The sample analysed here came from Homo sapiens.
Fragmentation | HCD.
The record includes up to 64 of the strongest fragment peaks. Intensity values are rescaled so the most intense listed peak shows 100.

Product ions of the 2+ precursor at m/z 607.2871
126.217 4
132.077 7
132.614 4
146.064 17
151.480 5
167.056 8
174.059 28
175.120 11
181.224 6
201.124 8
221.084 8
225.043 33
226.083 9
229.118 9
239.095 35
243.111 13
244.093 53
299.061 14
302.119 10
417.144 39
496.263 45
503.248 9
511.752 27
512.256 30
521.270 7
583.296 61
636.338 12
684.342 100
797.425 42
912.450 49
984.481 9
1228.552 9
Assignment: [+42.0106]-MQDLTSPHSR
Chance of being right: 99%
PTMs: acetylation on the N-terminus
Chemical formula: C49H80N16O18S
Calculated mass: 1212.5557 Da
Cleavages seen: 7 of 9
Organism: Homo sapiens
Precursor neutral mass: 1212.560 Da
Residues the ladder does not order: P7-S9
Ion assignments: 146.064 = a1, 174.059 = b1, 175.120 = y1, 201.124 = DL-CO internal, 229.118 = DL internal, 244.093 = QD internal, 302.119 = b2, 417.144 = b3, 496.263 = y4, 511.752 = y9-H2O^2+, 512.256 = y9-H2O^2+ M+1, 583.296 = y5, 684.342 = y6, 797.425 = y7, 912.450 = y8